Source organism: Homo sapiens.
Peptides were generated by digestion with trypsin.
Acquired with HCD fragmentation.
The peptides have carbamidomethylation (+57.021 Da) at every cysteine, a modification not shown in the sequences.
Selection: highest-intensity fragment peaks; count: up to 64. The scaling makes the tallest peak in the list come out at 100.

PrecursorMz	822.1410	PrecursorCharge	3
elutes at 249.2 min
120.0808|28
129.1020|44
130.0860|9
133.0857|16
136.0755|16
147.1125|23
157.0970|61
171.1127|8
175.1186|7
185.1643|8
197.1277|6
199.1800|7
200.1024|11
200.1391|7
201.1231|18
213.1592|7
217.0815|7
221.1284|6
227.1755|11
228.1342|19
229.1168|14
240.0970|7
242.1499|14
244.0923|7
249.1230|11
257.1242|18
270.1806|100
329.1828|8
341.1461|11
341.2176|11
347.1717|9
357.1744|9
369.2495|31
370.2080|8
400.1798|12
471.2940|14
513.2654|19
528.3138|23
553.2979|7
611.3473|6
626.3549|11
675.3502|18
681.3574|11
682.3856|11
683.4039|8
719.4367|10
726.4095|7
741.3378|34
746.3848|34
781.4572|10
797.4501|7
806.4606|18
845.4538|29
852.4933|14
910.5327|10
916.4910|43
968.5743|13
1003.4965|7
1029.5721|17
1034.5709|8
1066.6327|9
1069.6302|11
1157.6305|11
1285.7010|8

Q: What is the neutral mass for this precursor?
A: A neutral mass of 2463.401 Da follows from (m/z − 1.00728) × 3.

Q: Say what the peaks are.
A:
| m/z | ion |
|---|---|
| 147.1125 | y1 |
| 471.2940 | y4 |
| 528.3138 | y5 |
| 675.3502 | y6 |
| 746.3848 | y7 |
| 845.4538 | y8 |
| 916.4910 | y9 |
| 1029.5721 | y10 |
| 1157.6305 | y11 |
| 1285.7010 | y12 |
| 157.0970 | b1 |
| 270.1806 | b2 |
| 369.2495 | b3 |
| 726.4095 | b6 |
| 1066.6327 | b9 |
| 130.0860 | y1-NH3 |
| 611.3473 | y6-CH4SO |
| 682.3856 | y7-CH4SO |
| 781.4572 | y8-CH4SO |
| 852.4933 | y9-CH4SO |
| 129.1020 | a1 |
| 171.1127 | int(AV) |
| 185.1643 | int(LV-CO) |
| 199.1800 | int(IL-CO) |
| 200.1391 | int(VQ-CO) |
| 213.1592 | int(LV) |
| 227.1755 | int(IL) |
| 228.1342 | int(VQ) |
| 242.1499 | int(LQ) |
| 257.1242 | int(QQ) |
| 329.1828 | int(TLN) |
| 341.2176 | int(LVQ) |
| 370.2080 | int(LQQ) |

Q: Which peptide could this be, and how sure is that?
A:
* (carb)-ILVQQTLNILQQLAVAM(ox)GPNIK (confidence 0.90)

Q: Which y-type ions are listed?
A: y1, y4, y5, y6, y7, y8, y9, y10, y11 and y12.